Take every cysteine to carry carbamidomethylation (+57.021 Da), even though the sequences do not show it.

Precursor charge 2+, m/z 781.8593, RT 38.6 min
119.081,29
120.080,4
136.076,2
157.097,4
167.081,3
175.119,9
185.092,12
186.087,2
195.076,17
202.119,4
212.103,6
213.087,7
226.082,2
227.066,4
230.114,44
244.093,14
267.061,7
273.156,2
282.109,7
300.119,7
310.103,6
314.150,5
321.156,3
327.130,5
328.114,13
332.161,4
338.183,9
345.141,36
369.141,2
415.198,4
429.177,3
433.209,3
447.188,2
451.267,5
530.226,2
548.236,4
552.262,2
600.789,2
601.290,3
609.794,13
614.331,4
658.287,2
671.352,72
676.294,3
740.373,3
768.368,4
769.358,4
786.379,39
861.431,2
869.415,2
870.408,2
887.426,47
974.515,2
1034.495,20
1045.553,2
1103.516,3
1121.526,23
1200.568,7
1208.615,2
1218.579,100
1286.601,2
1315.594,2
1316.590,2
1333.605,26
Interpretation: TQDPSFTN(deam)GYIYR
Posterior probability: 99%
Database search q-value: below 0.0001
Measured neutral mass: 1561.704 Da
Explained peaks:
119.081,29 <n/a>
120.080,4 <imm F>
136.076,2 <imm Y>
157.097,4 <internal PS-CO>
167.081,3 <internal PS-H2O>
175.119,9 <y1>
185.092,12 <internal PS>
186.087,2 <n/a>
195.076,17 <n/a>
202.119,4 <a2>
212.103,6 <b2-H2O>
213.087,7 <b2-NH3>
226.082,2 <n/a>
227.066,4 <n/a>
230.114,44 <b2>
244.093,14 <internal QD>
267.061,7 <n/a>
273.156,2 <n/a>
282.109,7 <internal DPS-H2O>
300.119,7 <internal DPS>
310.103,6 <n/a>
314.150,5 <internal PSF-H2O>
321.156,3 <y2-NH3>
327.130,5 <b3-H2O>
328.114,13 <b3-NH3>
332.161,4 <internal PSF>
338.183,9 <y2>
345.141,36 <b3>
369.141,2 <n/a>
415.198,4 <n/a>
429.177,3 <n/a>
433.209,3 <internal PSFT>
447.188,2 <internal DPSF>
451.267,5 <y3>
530.226,2 <n/a>
548.236,4 <internal PSFTN(deam)>
552.262,2 <y9-H2O²⁺>
600.789,2 <y10-H2O²⁺>
601.290,3 <y10-H2O²⁺ 13C>
609.794,13 <y10²⁺>
614.331,4 <y4>
658.287,2 <b6-H2O>
671.352,72 <y5>
676.294,3 <b6>
740.373,3 <n/a>
768.368,4 <n/a>
769.358,4 <y6-NH3>
786.379,39 <y6>
861.431,2 <n/a>
869.415,2 <y7-H2O>
870.408,2 <n/a>
887.426,47 <y7>
974.515,2 <n/a>
1034.495,20 <y8>
1045.553,2 <n/a>
1103.516,3 <y9-H2O>
1121.526,23 <y9>
1200.568,7 <y10-H2O>
1208.615,2 <n/a>
1218.579,100 <y10>
1286.601,2 <n/a>
1315.594,2 <y11-H2O>
1316.590,2 <y11-NH3>
1333.605,26 <y11>

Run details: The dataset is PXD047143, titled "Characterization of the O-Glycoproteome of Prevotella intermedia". Sample organism: Prevotella intermedia ATCC 25611 = DSM 20706. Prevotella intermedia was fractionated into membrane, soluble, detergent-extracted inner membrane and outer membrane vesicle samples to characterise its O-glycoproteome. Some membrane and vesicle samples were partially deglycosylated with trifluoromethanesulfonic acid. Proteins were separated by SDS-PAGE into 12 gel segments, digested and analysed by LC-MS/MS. Recorded for this sample: strain: ATCC 25611. enzyme=trypsin. These spectra were measured on Orbitrap Fusion Lumos.